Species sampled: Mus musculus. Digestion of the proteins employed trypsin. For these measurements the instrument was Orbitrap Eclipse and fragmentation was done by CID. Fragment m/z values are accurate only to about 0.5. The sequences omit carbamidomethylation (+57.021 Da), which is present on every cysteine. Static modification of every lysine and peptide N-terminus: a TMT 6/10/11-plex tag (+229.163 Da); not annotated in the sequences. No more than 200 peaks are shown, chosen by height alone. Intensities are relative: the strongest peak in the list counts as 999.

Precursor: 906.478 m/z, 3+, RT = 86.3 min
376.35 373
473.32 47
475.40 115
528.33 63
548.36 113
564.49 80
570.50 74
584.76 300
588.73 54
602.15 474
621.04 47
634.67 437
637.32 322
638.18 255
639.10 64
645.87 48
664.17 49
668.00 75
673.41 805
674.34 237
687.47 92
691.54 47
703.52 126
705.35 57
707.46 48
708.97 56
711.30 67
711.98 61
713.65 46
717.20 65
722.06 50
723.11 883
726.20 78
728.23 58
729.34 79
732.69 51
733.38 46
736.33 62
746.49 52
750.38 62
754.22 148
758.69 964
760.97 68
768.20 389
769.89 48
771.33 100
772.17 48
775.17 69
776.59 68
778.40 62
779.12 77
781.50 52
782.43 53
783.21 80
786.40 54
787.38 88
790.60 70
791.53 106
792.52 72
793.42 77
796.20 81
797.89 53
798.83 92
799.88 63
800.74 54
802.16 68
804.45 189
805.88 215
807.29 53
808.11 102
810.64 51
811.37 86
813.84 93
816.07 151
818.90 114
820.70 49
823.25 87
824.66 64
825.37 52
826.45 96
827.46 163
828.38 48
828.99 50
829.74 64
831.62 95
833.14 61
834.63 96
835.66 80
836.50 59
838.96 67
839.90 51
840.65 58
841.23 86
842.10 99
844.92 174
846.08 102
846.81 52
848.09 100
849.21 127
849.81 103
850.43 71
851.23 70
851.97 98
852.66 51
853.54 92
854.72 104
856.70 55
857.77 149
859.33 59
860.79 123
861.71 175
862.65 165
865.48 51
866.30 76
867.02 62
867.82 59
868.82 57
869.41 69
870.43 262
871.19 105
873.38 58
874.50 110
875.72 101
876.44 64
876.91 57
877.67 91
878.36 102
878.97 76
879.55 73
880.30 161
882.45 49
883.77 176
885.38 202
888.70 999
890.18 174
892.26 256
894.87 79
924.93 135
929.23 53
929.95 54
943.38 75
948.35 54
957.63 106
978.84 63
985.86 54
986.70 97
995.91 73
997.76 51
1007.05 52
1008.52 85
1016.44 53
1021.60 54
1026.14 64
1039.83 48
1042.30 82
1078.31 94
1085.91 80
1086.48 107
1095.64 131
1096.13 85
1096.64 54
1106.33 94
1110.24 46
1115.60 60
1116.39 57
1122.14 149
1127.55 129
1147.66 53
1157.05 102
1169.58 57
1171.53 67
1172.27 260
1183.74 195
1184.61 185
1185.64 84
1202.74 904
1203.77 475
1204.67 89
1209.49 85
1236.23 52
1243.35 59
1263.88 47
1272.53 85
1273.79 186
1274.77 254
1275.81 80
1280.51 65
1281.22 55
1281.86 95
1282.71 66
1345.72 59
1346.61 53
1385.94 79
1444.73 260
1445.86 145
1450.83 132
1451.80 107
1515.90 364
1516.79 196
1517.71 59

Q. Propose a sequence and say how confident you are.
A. WLEENPEFAVAPDWTDIVK
Confidence in the match: secure, 99%

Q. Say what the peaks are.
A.
- 376.35: y1+
- 475.40: y2+
- 703.52: y4+
- 804.45: y5+
- 1202.74: y8+
- 602.15: y8++
- 1273.79: y9+
- 637.32: y9++
- 796.20: y12++
- 860.79: y13++
- 1127.55: b7+
- 1274.77: b8+
- 1345.72: b9+
- 673.41: b9++
- 1444.73: b10+
- 1515.90: b11+
- 758.69: b11++
- 1122.14: b17++
- 1203.77: y8+ iso1
- 1275.81: b8+ iso1
- 1346.61: b9+ iso1
- 1445.86: b10+ iso1
- 1516.79: b11+ iso1

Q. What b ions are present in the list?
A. b7, b8, b9, b10, b11 and b17.

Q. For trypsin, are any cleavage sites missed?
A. None.